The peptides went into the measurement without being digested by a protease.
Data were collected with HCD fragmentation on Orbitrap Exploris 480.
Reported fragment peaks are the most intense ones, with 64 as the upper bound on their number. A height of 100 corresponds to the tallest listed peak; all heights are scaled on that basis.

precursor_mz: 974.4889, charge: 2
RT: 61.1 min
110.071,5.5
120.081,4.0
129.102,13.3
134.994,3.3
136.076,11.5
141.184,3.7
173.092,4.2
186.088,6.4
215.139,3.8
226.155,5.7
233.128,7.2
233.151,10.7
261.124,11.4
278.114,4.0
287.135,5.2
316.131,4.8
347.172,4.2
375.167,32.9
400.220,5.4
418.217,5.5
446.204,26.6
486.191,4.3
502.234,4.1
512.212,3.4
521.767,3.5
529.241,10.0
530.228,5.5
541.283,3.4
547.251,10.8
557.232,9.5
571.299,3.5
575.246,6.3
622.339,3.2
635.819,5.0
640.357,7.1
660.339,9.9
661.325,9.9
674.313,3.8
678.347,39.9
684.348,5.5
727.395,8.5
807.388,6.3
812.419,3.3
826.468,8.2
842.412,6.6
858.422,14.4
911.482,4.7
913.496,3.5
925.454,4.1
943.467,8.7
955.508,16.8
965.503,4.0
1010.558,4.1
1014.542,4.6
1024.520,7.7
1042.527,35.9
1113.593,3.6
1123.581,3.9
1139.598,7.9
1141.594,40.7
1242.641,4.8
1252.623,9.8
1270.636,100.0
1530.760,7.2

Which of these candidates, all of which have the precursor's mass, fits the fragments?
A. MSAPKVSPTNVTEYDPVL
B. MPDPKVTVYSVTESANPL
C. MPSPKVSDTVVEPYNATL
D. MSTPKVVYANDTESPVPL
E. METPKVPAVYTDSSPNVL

Answer: C
Matched ions (b and y): 0 for A, 0 for B, 18 for C, 0 for D and 0 for E.

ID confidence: almost certain, 99%
Ion assignments:
ion	m/z
y2	233.15
y6	678.35
y7	807.39
b3	316.13
b5	541.28
b6	640.36
b7	727.40
b8	842.41
b9	943.47
b10	1042.53
b10^2	521.77
b11	1141.59
b11^2	571.30
b12	1270.64
b12^2	635.82
b13^2	684.35
b14	1530.76
b16^2	858.42
y2-H2O	215.14
y4-H2O	400.22
y6-H2O	660.34
y6-NH3	661.33
b6-H2O	622.34
b9-H2O	925.45
b10-H2O	1024.52
b11-H2O	1123.58
b12-H2O	1252.62
a12	1242.64
parent-H2O^2	965.50
int(AT)	173.09
int(NA)	186.09
int(PK)	226.16
int(PY-CO)	233.13
int(PY)	261.12
int(YN)	278.11
int(NAT)	287.14
int(PYN)	375.17
int(PYNA)	446.20
int(PYNAT)	547.25
imm. Y	136.08